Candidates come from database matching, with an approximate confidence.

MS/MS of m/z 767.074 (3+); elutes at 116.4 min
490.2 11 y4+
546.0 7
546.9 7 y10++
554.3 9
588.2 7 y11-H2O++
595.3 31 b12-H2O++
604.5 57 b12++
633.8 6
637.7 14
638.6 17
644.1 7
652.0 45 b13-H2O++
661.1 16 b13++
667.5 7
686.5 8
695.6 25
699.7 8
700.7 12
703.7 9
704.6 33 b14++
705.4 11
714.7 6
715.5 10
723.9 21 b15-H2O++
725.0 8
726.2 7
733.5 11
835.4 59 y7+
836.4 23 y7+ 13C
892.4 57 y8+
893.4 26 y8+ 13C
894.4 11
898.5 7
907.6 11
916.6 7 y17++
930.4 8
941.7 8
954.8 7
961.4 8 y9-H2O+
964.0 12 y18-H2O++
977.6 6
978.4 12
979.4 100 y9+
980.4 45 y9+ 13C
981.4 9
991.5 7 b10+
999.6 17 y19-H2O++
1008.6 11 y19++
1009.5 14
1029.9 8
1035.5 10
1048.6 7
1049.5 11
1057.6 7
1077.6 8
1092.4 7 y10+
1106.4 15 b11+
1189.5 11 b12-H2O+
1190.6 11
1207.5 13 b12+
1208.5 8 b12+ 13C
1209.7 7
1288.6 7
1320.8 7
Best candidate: ALVAIGTHDLDTLSGPFTYTAK(+8.01) [strong]
Molecular formula: C98[13C]6H163N23[15N]2O33; Backbone bonds with an ion: 9 of 21; Protein: Phenylalanine--tRNA ligase beta subunit (FARSB, Q9NSD9); Residues: 155-176; Species: Homo sapiens; Observed mass: 2298.200 Da; Residues the ladder does not order: A1-V3, A4-I5, G6-L10, P16-T18, Y19-K22

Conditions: Sample from Homo sapiens. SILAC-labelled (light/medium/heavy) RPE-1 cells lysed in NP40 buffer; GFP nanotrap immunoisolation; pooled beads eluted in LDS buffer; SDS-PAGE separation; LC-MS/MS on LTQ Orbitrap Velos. Sample details: strain: RPE-1; material: cell lysate; extract: GFP nanotrap immunoprecipitation; silac channels: GFP (light), GFP-SNX3 (medium), GFP-SNX12 (heavy). The protease here was trypsin. The mass spectrometer used was LTQ Orbitrap Velos, with CID as the fragmentation method. Fragment tolerance: 0.5 m/z.